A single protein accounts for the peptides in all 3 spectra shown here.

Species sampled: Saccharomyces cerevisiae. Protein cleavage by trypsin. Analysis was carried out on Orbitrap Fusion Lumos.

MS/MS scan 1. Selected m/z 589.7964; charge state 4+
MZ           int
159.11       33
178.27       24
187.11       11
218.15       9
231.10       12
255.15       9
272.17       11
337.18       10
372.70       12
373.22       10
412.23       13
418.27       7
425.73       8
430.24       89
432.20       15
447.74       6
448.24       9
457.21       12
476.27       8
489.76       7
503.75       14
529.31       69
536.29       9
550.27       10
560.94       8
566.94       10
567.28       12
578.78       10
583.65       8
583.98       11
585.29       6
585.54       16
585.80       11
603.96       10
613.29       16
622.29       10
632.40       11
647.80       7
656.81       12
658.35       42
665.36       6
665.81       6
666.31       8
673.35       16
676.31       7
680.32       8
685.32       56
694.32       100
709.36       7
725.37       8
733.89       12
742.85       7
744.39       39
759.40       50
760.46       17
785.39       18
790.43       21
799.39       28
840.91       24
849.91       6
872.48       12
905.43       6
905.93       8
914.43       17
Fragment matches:
- 272.17: y2+ +PR
- 373.22: y3+ +T
- 430.24: y4+ +G
- 529.31: y5+ +V
- 658.35: y6+ +E
- 759.40: y7+ +T
- 872.48: y8+ +L
- 536.29: b4+
- 673.35: b5+ +H
- 337.18: b5++
- 744.39: b6+ +A
- 372.70: b6++
- 550.27: b9++ +PEE
- 578.78: b10++ +G
- 622.29: b11++ +S
- 665.81: b12++ +S
- 694.32: b13++ +G
- 742.85: b14++ +P
- 799.39: b15++ +L
- 849.91: b16++ +T
- 566.94: b16+++
- 914.43: b17++ +E
- 255.15: y2-NH3+
- 412.23: y4-H2O+
- 476.27: y9-H2O++
- 613.29: b11-H2O++
- 656.81: b12-H2O++
- 685.32: b13-H2O++
- 840.91: b16-H2O++
- 905.43: b17-H2O++
- 585.29: p-H2O++++
- 585.54: p-NH3++++
- 231.10: internal-TE
- 567.28: b16+++ 13C
- 585.80: p-NH3++++ 13C
- 666.31: b12++ 13C
- 905.93: b17-H2O++ 13C
Assignment: REHLHAPEEGSSGPLTEVGTPR
Confidence: very strong, 99%
Other candidates: nothing close

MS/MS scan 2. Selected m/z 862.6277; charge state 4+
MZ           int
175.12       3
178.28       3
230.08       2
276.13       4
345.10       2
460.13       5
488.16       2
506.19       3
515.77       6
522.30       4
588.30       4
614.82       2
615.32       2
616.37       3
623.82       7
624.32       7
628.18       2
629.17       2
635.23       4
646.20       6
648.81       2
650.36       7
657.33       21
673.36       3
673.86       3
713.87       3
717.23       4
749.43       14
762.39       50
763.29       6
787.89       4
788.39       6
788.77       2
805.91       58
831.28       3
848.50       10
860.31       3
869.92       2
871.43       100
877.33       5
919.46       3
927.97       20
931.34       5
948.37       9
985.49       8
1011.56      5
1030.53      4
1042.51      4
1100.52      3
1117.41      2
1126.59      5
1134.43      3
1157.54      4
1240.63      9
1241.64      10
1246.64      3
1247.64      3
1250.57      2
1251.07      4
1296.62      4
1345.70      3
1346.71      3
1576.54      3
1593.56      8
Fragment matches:
- 175.12: y1+ +R
- 1030.53: y8+
- 515.77: y8++
- 657.33: y11++ +PAD
- 713.87: y12++ +L
- 762.39: y13++ +P
- 805.91: y14++ +S
- 871.43: y15++ +M
- 927.97: y16++ +I
- 985.49: y17++ +D
- 1042.51: y18++ +N
- 1157.54: y20++ +DD
- 1250.57: y22++ +GE
- 276.13: b2+ +FQ
- 506.19: b4+ +DD
- 635.23: b5+ +E
- 763.29: b6+ +Q
- 877.33: b7+ +N
- 948.37: b8+ +A
- 1134.43: b10+ +GE
- 1593.56: b14+
- 1296.62: y11-NH3+
- 648.81: y11-NH3++
- 919.46: y16-NH3++
- 860.31: b7-NH3+
- 931.34: b8-NH3+
- 1117.41: b10-NH3+
- 1576.54: b14-NH3+
- 230.08: internal-DN
- 345.10: internal-DDN
- 460.13: internal-DDND
- 488.16: internal-QDDE
- 1251.07: y22++ 13C
Assignment: FQDDEQNAGEDDNDIMSPLPADEEAELQRR
Confidence: very strong, 99%
Other candidates: nothing close

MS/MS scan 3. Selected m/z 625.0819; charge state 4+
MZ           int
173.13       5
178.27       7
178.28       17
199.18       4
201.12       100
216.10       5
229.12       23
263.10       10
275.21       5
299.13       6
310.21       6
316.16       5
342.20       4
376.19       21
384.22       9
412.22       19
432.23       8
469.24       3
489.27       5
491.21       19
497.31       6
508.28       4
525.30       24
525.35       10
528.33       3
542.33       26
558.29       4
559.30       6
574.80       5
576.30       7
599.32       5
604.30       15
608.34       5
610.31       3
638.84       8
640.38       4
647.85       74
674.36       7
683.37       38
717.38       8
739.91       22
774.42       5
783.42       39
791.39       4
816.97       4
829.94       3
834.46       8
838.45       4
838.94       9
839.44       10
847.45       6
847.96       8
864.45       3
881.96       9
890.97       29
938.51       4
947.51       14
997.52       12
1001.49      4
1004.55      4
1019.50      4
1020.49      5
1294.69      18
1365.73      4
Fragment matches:
- 275.21: y2+ +KK
- 525.35: y4+ +HI
- 640.38: y5+ +D
- 834.46: y7+ +GH
- 997.52: y8+ +Y
- 599.32: y10++ +SI
- 1294.69: y11+ +P
- 647.85: y11++
- 432.23: y11+++
- 1365.73: y12+ +A
- 683.37: y12++
- 739.91: y13++ +L
- 783.42: y14++ +S
- 847.45: y15++ +Q
- 890.97: y16++ +S
- 947.51: y17++ +L
- 229.12: b2+ +DI
- 376.19: b3+ +F
- 491.21: b4+ +D
- 604.30: b5+ +I
- 717.38: b6+ +L
- 1019.50: b9+ +SQS
- 638.84: y11-H2O++
- 674.36: y12-H2O++
- 774.42: y14-H2O++
- 838.45: y15-H2O++
- 838.94: y15-NH3++
- 881.96: y16-H2O++
- 938.51: y17-H2O++
- 1001.49: b9-H2O+
- 201.12: a2+
- 576.30: a5+
- 216.10: internal-SQ
- 263.10: internal-FD
- 342.20: internal-DIL
- 489.27: internal-IFDI
- 839.44: y15-NH3++ 13C
- 847.96: y15++ 13C
Assignment: DIFDILSQSLAPSIYGHDHIKK
Confidence: very strong, 99%
Other candidates: nothing close

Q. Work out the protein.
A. DNA replication licensing factor MCM3 (MCM3, P24279).

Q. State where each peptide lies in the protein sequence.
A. DIFDILSQSLAPSIYGHDHIKK (358-379), FQDDEQNAGEDDNDIMSPLPADEEAELQRR (808-837), REHLHAPEEGSSGPLTEVGTPR (849-870).

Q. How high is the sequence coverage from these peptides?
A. 8% (74 of 971 residues).